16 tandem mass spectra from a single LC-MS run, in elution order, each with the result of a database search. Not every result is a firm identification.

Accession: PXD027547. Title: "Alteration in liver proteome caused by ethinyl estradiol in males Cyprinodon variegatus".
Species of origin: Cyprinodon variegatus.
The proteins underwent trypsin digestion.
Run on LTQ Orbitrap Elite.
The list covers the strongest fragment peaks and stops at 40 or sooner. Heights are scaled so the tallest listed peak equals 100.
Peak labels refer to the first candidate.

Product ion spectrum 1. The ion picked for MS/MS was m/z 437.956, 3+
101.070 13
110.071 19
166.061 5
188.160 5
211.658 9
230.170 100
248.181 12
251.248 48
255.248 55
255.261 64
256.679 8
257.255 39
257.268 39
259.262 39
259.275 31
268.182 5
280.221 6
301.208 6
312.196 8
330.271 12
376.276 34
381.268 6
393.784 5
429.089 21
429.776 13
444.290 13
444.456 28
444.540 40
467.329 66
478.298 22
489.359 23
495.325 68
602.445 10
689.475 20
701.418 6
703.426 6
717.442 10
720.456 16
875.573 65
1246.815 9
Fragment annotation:
| m/z | ion |
|---|---|
| 376.28 | y(1)+ |
| 489.36 | y(2)+ |
| 602.45 | y(3)+ |
| 689.48 | y(4)+ |
| 495.33 | b(2)+ |
| 312.20 | b(3)++ |
| 478.30 | b(2)-NH3+ |
| 330.27 | a(1)+ |
| 467.33 | a(2)+ |
| 101.07 | Q immonium |
| 110.07 | H immonium |
| 230.17 | cleaved tag |
Call: K(tmt)HQSLLK(tmt) - fair, 75%; or (tmt)-KHQSLLK(tmt) - speculative, 10%

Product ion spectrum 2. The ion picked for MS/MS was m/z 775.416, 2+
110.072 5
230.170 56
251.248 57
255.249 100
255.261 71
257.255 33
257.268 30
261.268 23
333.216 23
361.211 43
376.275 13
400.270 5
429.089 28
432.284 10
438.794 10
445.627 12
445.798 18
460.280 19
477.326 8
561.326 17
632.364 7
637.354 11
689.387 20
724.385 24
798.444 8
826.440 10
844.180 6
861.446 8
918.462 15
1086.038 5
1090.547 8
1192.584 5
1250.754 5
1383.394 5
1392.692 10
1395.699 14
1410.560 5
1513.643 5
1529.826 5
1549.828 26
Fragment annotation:
| m/z | ion |
|---|---|
| 376.28 | y(1)+ |
| 477.33 | y(2)+ |
| 637.35 | y(3)+ |
| 724.39 | y(4)+ |
| 861.45 | y(5)+ |
| 918.46 | y(6)+ |
| 1090.55 | y(8)+ |
| 361.21 | b(1)+ |
| 460.28 | b(2)+ |
| 561.33 | b(3)+ |
| 632.36 | b(4)+ |
| 689.39 | b(5)+ |
| 826.44 | b(6)+ |
| 333.22 | a(1)+ |
| 432.28 | a(2)+ |
| 798.44 | a(6)+ |
| 1549.83 | precursor+ |
| 110.07 | H immonium |
| 230.17 | cleaved tag |
Call: (tmt)-MVTAGHSC(cam)TK(tmt) - firm, 99%

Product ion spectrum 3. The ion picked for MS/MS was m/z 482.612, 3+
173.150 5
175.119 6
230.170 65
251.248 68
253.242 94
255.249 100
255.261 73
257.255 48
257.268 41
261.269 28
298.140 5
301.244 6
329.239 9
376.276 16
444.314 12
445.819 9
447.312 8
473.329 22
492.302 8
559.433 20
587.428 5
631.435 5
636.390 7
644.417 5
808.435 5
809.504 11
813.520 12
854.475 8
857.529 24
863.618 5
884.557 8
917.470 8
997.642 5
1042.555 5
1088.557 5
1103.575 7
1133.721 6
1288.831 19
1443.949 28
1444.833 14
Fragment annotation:
| m/z | ion |
|---|---|
| 376.28 | y(1)+ |
| 917.47 | y(5)+ |
| 1103.58 | y(7)+ |
| 854.48 | b(5)+ |
| 230.17 | cleaved tag |
Call: (tmt)-LSVMH(cam)SEK(tmt) - tentative, 40%

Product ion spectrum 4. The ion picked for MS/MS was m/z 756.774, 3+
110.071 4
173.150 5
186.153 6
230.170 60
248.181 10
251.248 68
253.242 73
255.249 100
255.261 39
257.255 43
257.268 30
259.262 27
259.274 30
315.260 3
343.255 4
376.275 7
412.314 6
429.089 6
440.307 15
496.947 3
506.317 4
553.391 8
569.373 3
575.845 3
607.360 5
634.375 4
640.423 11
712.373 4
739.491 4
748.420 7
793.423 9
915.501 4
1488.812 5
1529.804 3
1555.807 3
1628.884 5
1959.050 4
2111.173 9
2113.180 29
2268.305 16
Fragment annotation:
| m/z | ion |
|---|---|
| 376.28 | y(1)+ |
| 607.36 | y(4)+ |
| 793.42 | y(6)+ |
| 575.85 | y(7)++ |
| 1628.88 | y(11)+ |
| 440.31 | b(2)+ |
| 553.39 | b(3)+ |
| 640.42 | b(4)+ |
| 739.49 | b(5)+ |
| 412.31 | a(2)+ |
| 2268.31 | precursor+ |
| 230.17 | cleaved tag |
Call: (tmt)-PLISVYSEK(tmt)GESSGK(tmt) - good, 90%

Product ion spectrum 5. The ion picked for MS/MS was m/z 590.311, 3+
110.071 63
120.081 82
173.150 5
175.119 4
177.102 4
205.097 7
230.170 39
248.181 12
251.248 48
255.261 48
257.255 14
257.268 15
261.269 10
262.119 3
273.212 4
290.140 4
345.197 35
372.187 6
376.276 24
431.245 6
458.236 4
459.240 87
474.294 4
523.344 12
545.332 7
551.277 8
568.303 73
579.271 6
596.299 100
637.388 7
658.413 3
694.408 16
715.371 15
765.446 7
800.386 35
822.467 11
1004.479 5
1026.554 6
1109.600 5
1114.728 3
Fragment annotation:
| m/z | ion |
|---|---|
| 376.28 | y(1)+ |
| 523.34 | y(2)+ |
| 637.39 | y(3)+ |
| 694.41 | y(4)+ |
| 765.45 | y(5)+ |
| 822.47 | y(6)+ |
| 1026.55 | y(8)+ |
| 345.20 | b(1)+ |
| 459.24 | b(2)+ |
| 596.30 | b(3)+ |
| 372.19 | b(4)++ |
| 800.39 | b(5)+ |
| 1004.48 | b(7)+ |
| 579.27 | b(3)-NH3+ |
| 290.14 | b(3)-NH3++ |
| 431.25 | a(2)+ |
| 568.30 | a(3)+ |
| 177.10 | internal-FG-CO |
| 205.10 | internal-FG |
| 262.12 | internal-NF |
| 110.07 | H immonium |
| 120.08 | F immonium |
| 230.17 | cleaved tag |
Call: (tmt)-N(deam)NHFGFGAGNFK(tmt) - good, 95%

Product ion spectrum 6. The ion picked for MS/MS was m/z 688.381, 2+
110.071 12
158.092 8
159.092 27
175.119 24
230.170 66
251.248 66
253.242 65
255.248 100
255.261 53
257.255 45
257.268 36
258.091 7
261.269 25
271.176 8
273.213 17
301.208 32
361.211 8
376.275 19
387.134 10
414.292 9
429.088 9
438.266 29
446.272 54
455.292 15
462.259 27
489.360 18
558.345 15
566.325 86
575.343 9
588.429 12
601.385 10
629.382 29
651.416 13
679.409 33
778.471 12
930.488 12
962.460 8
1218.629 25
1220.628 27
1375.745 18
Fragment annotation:
| m/z | ion |
|---|---|
| 175.12 | y(1)+ |
| 446.27 | y(4)+ |
| 962.46 | y(9)+ |
| 301.21 | b(1)+ |
| 414.29 | b(2)+ |
| 558.35 | b(4)+ |
| 629.38 | b(5)+ |
| 930.49 | b(7)+ |
| 158.09 | y(1)-NH3+ |
| 271.18 | y(2)-NH3+ |
| 273.21 | a(1)+ |
| 601.39 | a(5)+ |
| 1375.75 | precursor+ |
| 159.09 | W immonium |
| 230.17 | cleaved tag |
Call: (tmt)-ALSGAWDGTLR - firm, 99%

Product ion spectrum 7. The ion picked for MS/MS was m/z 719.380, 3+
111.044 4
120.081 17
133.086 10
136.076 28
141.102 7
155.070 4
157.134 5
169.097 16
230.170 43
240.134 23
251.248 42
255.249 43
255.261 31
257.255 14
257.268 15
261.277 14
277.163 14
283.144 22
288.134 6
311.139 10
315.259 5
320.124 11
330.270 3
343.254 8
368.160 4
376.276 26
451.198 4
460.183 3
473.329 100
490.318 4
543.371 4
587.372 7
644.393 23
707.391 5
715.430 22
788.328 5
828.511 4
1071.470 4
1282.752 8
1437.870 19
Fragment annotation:
| m/z | ion |
|---|---|
| 376.28 | y(1)+ |
| 473.33 | y(2)+ |
| 587.37 | y(3)+ |
| 644.39 | y(4)+ |
| 715.43 | y(5)+ |
| 828.51 | y(6)+ |
| 311.14 | b(2)+ |
| 368.16 | b(3)+ |
| 788.33 | b(7)+ |
| 451.20 | b(4)-H2O+ |
| 1071.47 | b(10)-H2O+ |
| 283.14 | a(2)+ |
| 141.10 | internal-PA-CO |
| 169.10 | internal-PA |
| 240.13 | internal-PAA |
| 320.12 | internal-FGD |
| 120.08 | F immonium |
| 136.08 | Y immonium |
| 230.17 | cleaved tag |
Call: YFGTFGDLSTPAAIAGNPK(tmt) - firm, 99%

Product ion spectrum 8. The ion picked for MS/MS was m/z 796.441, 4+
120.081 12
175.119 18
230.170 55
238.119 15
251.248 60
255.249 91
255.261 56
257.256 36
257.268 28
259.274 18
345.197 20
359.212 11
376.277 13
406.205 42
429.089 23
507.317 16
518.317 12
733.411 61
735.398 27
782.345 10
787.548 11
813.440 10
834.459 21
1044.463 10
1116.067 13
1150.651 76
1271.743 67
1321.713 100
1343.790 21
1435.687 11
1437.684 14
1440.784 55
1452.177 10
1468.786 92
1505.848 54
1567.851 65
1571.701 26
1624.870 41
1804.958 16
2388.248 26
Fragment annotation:
| m/z | ion |
|---|---|
| 376.28 | y(1)+ |
| 507.32 | y(2)+ |
| 733.41 | y(4)+ |
| 834.46 | y(5)+ |
| 518.32 | b(5)++ |
| 1150.65 | b(6)+ |
| 1321.71 | b(8)+ |
| 1468.79 | b(9)+ |
| 1567.85 | b(10)+ |
| 1624.87 | b(11)+ |
| 1804.96 | b(13)-H2O+ |
| 1440.78 | a(9)+ |
| 120.08 | F immonium |
| 230.17 | cleaved tag |
Call: (tmt)-VK(tmt)GYEN(deam)GNFVGPTIISNVTPEMK(tmt) - good, 85%

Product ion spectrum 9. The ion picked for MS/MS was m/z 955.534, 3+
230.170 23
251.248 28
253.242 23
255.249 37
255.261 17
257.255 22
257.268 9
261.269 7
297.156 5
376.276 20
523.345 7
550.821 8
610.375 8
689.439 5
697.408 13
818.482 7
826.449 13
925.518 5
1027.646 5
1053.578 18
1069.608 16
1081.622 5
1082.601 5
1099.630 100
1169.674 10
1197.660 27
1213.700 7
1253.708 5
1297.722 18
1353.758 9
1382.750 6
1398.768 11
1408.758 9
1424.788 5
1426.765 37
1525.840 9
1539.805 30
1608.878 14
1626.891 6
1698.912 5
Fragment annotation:
| m/z | ion |
|---|---|
| 376.28 | y(1)+ |
| 523.35 | y(2)+ |
| 610.38 | y(3)+ |
| 697.41 | y(4)+ |
| 826.45 | y(5)+ |
| 925.52 | y(6)+ |
| 1053.58 | y(8)+ |
| 1099.63 | b(8)+ |
| 1297.72 | b(10)+ |
| 1426.77 | b(11)+ |
| 1525.84 | b(12)+ |
| 1626.89 | b(13)+ |
| 1081.62 | b(8)-H2O+ |
| 1082.60 | b(8)-NH3+ |
| 1408.76 | b(11)-H2O+ |
| 1608.88 | b(13)-H2O+ |
| 1398.77 | a(11)+ |
| 230.17 | cleaved tag |
Call: (tmt)-RLTPLSSDPTEVTAIGAVESSFK(tmt) selected as M+1 - firm, 99%

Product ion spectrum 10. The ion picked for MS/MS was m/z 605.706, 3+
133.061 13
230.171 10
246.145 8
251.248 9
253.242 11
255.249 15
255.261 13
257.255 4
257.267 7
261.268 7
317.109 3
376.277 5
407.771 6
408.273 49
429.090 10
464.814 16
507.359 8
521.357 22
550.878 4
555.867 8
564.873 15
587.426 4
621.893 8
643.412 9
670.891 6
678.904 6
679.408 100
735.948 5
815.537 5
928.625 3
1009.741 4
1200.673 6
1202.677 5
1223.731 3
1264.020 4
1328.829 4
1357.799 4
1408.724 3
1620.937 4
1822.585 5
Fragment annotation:
| m/z | ion |
|---|---|
| 133.06 | y(1)+ |
| 246.15 | y(2)+ |
| 587.43 | b(1)+ |
| 815.54 | b(3)+ |
| 408.27 | b(3)++ |
| 928.63 | b(4)+ |
| 464.81 | b(4)++ |
| 521.36 | b(5)++ |
| 564.87 | b(6)++ |
| 621.89 | b(7)++ |
| 1357.80 | b(8)+ |
| 679.41 | b(8)++ |
| 735.95 | b(9)++ |
| 555.87 | b(6)-H2O++ |
| 670.89 | b(8)-NH3++ |
| 317.11 | internal-SND |
| 230.17 | cleaved tag |
Call: (tmt)-K(tmt)LDILSNDLVIN - firm, 99%

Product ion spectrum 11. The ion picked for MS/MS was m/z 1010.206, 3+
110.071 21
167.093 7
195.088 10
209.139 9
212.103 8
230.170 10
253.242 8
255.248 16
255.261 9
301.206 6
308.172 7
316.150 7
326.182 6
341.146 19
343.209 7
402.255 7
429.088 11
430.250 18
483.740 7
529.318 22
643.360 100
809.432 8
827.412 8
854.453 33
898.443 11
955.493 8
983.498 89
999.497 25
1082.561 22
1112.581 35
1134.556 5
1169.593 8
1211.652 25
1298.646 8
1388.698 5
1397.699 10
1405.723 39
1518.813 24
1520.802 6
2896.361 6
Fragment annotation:
| m/z | ion |
|---|---|
| 343.21 | y(3)+ |
| 827.41 | y(8)+ |
| 898.44 | y(9)+ |
| 999.50 | y(10)+ |
| 1112.58 | y(11)+ |
| 1211.65 | y(12)+ |
| 1405.72 | y(14)+ |
| 1518.81 | y(15)+ |
| 301.21 | b(1)+ |
| 430.25 | b(2)+ |
| 529.32 | b(3)+ |
| 643.36 | b(4)+ |
| 854.45 | b(6)+ |
| 983.50 | b(7)+ |
| 1082.56 | b(8)+ |
| 1169.59 | b(9)+ |
| 1298.65 | b(10)+ |
| 1397.70 | b(11)+ |
| 326.18 | y(3)-NH3+ |
| 1388.70 | y(14)-NH3+ |
| 402.26 | a(2)+ |
| 167.09 | internal-GH-CO |
| 195.09 | internal-GH |
| 212.10 | internal-NP |
| 308.17 | internal-IGH |
| 316.15 | internal-EVS |
| 341.15 | internal-PNE |
| 110.07 | H immonium |
| 230.17 | cleaved tag |
Call: (tmt)-AEVNPNEVSEVIIGHVLTAGQGQNPAR - fair, 75%

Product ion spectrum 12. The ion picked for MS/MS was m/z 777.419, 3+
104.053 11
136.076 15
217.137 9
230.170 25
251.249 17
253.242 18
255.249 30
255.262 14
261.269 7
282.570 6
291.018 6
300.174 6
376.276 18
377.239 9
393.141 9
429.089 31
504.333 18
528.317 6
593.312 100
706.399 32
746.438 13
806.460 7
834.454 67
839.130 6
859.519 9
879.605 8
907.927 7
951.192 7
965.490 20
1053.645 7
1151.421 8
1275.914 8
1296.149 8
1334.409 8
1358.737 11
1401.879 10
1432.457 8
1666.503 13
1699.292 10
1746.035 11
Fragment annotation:
| m/z | ion |
|---|---|
| 376.28 | y(1)+ |
| 504.33 | y(2)+ |
| 746.44 | y(4)+ |
| 859.52 | y(5)+ |
| 377.24 | b(1)+ |
| 593.31 | b(3)+ |
| 706.40 | b(4)+ |
| 834.45 | b(5)+ |
| 965.49 | b(6)+ |
| 806.46 | a(5)+ |
| 393.14 | internal-NDY |
| 104.05 | M immonium |
| 136.08 | Y immonium |
| 230.17 | cleaved tag |
Call: (tmt)-FTDIQMLNDYLNQQK(tmt) selected as M+1 - firm, 98%

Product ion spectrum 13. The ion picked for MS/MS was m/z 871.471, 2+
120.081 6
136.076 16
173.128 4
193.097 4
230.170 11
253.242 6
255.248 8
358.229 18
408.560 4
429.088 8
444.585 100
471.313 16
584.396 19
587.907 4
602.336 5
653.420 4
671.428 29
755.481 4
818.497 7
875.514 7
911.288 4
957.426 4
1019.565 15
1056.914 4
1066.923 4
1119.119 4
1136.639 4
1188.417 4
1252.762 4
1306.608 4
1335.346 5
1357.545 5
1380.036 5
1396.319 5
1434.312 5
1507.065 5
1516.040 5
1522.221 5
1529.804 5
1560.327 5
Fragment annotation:
| m/z | ion |
|---|---|
| 358.23 | b(1)+ |
| 471.31 | b(2)+ |
| 584.40 | b(3)+ |
| 671.43 | b(4)+ |
| 818.50 | b(5)+ |
| 875.51 | b(6)+ |
| 1019.57 | b(8)+ |
| 653.42 | b(4)-H2O+ |
| 120.08 | F immonium |
| 136.08 | Y immonium |
| 230.17 | cleaved tag |
Call: (tmt)-QILSFGSGYGGNSLL - firm, 99%

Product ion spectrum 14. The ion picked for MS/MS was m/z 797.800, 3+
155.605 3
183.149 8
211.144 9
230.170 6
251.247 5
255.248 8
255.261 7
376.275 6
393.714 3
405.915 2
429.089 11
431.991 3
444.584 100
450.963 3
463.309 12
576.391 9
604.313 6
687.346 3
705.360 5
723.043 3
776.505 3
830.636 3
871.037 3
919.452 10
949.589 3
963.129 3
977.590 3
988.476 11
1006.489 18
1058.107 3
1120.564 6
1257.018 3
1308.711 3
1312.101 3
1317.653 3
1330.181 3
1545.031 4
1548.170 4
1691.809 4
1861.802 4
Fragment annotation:
| m/z | ion |
|---|---|
| 376.28 | y(1)+ |
| 463.31 | y(2)+ |
| 576.39 | y(3)+ |
| 776.51 | y(5)+ |
| 604.31 | b(4)+ |
| 705.36 | b(5)+ |
| 919.45 | b(7)+ |
| 1006.49 | b(8)+ |
| 687.35 | b(5)-H2O+ |
| 988.48 | b(8)-H2O+ |
| 230.17 | cleaved tag |
Call: (tmt)-DATSTVDSLPLITASIISK(tmt) selected as M+1 - good, 90%

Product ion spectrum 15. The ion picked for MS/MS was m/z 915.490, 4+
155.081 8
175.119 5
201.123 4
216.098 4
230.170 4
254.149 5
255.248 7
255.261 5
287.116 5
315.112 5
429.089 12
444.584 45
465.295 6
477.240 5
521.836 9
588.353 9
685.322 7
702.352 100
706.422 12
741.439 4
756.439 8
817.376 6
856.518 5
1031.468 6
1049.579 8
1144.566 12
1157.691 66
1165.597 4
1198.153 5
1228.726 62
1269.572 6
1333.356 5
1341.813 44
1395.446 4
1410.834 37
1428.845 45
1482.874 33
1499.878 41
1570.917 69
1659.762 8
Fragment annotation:
| m/z | ion |
|---|---|
| 175.12 | y(1)+ |
| 477.24 | y(4)+ |
| 702.35 | y(7)+ |
| 817.38 | y(8)+ |
| 1031.47 | y(10)+ |
| 1144.57 | y(11)+ |
| 465.30 | b(4)++ |
| 521.84 | b(5)++ |
| 1157.69 | b(6)+ |
| 1228.73 | b(7)+ |
| 1341.81 | b(8)+ |
| 1428.85 | b(9)+ |
| 1499.88 | b(10)+ |
| 1570.92 | b(11)+ |
| 685.32 | y(7)-NH3+ |
| 1410.83 | b(9)-H2O+ |
| 741.44 | b(10)-H2O++ |
| 155.08 | internal-PG |
| 201.12 | internal-IS |
| 216.10 | internal-SQ |
| 315.11 | internal-PGC(cam) |
| 230.17 | cleaved tag |
Call: (tmt)-DK(tmt)QVIDAISAAISQTPGC(cam)SLLDVDPGASTNR selected as M+1 - good, 90%

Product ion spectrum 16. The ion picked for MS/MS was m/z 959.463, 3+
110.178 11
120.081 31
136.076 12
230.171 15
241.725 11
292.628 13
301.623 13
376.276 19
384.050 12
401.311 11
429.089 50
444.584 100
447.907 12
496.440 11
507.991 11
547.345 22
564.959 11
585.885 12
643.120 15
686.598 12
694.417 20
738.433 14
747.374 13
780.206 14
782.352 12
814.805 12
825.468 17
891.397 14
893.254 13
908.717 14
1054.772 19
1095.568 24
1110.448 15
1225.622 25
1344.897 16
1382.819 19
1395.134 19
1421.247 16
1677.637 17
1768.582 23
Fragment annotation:
| m/z | ion |
|---|---|
| 376.28 | y(1)+ |
| 738.43 | y(4)+ |
| 825.47 | y(5)+ |
| 547.35 | b(3)+ |
| 694.42 | b(4)+ |
| 1095.57 | b(9)+ |
| 120.08 | F immonium |
| 136.08 | Y immonium |
| 230.17 | cleaved tag |
Call: (tmt)-FAVFTGAGDFYC(cam)SGNDLSNFTK(tmt) - fair, 80%